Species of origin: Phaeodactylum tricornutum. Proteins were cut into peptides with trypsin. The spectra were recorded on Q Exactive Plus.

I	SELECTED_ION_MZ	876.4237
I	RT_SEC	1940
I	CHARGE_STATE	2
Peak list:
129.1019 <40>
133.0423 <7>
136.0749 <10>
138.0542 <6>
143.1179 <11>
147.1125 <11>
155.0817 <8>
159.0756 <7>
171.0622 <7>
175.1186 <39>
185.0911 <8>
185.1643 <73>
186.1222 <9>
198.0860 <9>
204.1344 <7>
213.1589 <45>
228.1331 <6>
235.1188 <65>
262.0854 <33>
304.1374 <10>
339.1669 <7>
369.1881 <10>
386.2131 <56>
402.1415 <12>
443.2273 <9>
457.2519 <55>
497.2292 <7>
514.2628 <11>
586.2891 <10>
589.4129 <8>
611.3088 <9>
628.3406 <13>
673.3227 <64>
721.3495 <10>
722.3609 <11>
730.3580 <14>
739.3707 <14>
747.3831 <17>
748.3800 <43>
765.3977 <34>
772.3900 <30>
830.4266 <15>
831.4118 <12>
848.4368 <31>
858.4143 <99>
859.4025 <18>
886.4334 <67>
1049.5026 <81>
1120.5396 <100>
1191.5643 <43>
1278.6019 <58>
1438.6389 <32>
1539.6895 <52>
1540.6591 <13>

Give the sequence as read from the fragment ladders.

At charge 2+, a precursor m/z of 876.4237 gives a neutral mass of 1750.833 Da.

y series, C-terminal residue first, counted from water plus a proton (19.018):
y1 175.1186: +156.1008 = R
y3 386.2131: +211.0945 = possibly N + P
y4 457.2519: +71.0388 = A
y5 586.2891: +129.0372 = E
y6 673.3227: +87.0336 = S
y7 772.3900: +99.0673 = V
y8 886.4334: +114.0434 = N
y9 1049.5026: +163.0692 = Y
y10 1120.5396: +71.0370 = A
y11 1191.5643: +71.0247 = A
y12 1278.6019: +87.0376 = S
y13 1438.6389: +160.0370 = C(+57.02)
y14 1539.6895: +101.0506 = T
From the last y ion to the intact peptide (MH+): 212.15 = possibly L/I + V

The steps fix <212.15>TC[+57.0215]SAAYNVSEA<211.0945>R, where a mass stands for residues that they leave open.

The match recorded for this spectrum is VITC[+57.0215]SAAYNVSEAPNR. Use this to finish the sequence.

Gap 212.15 -> VI (212.152)
Gap 211.0945 -> PN (211.096)
The peptide's calculated mass is 1750.831 Da.

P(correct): 99%
Peak labels: 175.1186 y(1) +R, 386.2131 y(3) +PN, 457.2519 y(4) +A, 586.2891 y(5) +E, 673.3227 y(6) +S, 772.3900 y(7) +V, 886.4334 y(8) +N, 1049.5026 y(9) +Y, 1120.5396 y(10) +A, 1191.5643 y(11) +A, 1278.6019 y(12) +S, 1438.6389 y(13) +C[+57.0215], 1539.6895 y(14) +T, 213.1589 b(2) +VI, 369.1881 y(3)-17, 185.1643 a(2), 159.0756 internal SA, 262.0854 internal TC[+57.0215], 133.0423 C(cam) immonium, 136.0749 Y immonium